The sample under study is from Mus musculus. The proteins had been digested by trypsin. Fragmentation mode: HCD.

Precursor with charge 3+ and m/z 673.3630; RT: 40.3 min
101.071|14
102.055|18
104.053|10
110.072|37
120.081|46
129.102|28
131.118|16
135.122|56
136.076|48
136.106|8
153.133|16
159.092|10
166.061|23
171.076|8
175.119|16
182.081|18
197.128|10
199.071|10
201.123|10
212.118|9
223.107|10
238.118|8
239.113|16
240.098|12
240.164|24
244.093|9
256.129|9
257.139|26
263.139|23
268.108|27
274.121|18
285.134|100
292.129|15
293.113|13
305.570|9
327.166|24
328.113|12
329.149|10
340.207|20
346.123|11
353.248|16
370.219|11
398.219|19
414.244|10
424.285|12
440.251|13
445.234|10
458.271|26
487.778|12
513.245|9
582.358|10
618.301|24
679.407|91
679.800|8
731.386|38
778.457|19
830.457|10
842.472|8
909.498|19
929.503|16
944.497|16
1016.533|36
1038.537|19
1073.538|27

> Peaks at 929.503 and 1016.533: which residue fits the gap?
Peak-to-peak difference 87.030; matches serine (S), residue mass 87.032.

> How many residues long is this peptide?
Length: 18 residues.

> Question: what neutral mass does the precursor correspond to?
2017.067 Da; that is (m/z − 1.00728) times 3.

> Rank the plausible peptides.
FHLDK[+6.0201]NQLSSYPSAALSK[+6.0201]
Estimated confidence: 0.99
Not ruled out: none

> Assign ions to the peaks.
101.071 (Imm-Q), 110.072 (Imm-H), 120.081 (Imm-F), 135.122 (y1-H2O), 136.076 (Imm-Y), 136.106 (y1-NH3), 153.133 (y1), 201.123 (internal LS), 238.118 (internal PSA-H2O), 240.164 (y2), 256.129 (internal PSA), 257.139 (a2), 285.134 (b2), 327.166 (internal PSAA), 340.207 (y7++), 353.248 (y3), 370.219 (a3), 398.219 (b3), 424.285 (y4), 440.251 (internal PSAAL), 445.234 (b7++), 513.245 (b4), 582.358 (y6), 679.407 (y7), 842.472 (y8), 929.503 (y9), 1016.533 (y10)

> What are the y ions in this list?
y1, y2, y3, y4, y6, y7, y8, y9 and y10.

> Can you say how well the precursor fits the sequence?
Since the calculated m/z is 673.3630, the error works out to 0.0 ppm.

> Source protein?
Chondroadherin (Chad, O55226), residues 199 to 216.